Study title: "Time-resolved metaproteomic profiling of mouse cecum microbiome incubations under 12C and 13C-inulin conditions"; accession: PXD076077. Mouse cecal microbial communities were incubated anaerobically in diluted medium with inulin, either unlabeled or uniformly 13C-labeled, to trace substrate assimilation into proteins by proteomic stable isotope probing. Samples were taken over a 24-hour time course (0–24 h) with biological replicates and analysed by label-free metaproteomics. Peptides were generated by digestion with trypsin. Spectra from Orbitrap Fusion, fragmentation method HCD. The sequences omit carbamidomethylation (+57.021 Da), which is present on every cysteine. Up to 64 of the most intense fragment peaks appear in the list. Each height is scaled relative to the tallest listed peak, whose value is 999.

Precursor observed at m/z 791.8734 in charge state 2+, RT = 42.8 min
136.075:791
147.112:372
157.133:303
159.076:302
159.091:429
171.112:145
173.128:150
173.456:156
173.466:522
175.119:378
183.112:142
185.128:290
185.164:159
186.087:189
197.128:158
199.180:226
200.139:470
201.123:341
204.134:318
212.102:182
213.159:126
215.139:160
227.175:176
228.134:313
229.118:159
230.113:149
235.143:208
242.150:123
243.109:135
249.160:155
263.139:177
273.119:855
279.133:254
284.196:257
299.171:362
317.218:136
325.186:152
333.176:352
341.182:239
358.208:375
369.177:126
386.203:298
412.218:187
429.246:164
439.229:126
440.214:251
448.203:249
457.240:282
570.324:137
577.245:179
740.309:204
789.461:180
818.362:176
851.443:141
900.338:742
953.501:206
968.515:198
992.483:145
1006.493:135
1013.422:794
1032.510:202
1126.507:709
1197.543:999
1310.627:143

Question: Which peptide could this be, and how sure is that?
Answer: SANIALICYEDGEK (very high, 99%)

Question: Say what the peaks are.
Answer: 1197.543 (y10); 273.119 (b3); 1013.422 (y8); 136.075 (immonium Y); 900.338 (y7); 1126.507 (y9); 200.139 (int(NI-CO)); 358.208 (a4); 147.112 (y1); 299.171 (int(ANI)); 333.176 (y3); 228.134 (int(NI)); 157.133 (int(IA-CO)); 159.076 (b2); 386.203 (b4); 185.128 (int(IA)); 457.240 (b5); 440.214 (b5-NH3); 448.203 (y4); 199.180 (int(LI-CO)); 740.309 (y6); 186.087 (int(AN)); 577.245 (y5); 227.175 (int(LI)); 429.246 (a5); 1310.627 (y11); 570.324 (b6); 1006.493 (b9); 369.177 (b4-NH3); 439.229 (b5-H2O)

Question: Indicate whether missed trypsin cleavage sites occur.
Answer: No missed cleavages.

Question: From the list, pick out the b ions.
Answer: b2, b3, b4, b5, b6 and b9.

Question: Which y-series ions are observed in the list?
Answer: y1, y3, y4, y5, y6, y7, y8, y9, y10 and y11.

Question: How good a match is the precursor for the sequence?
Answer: The m/z calculates to 791.8745, so the error is -1.4 ppm.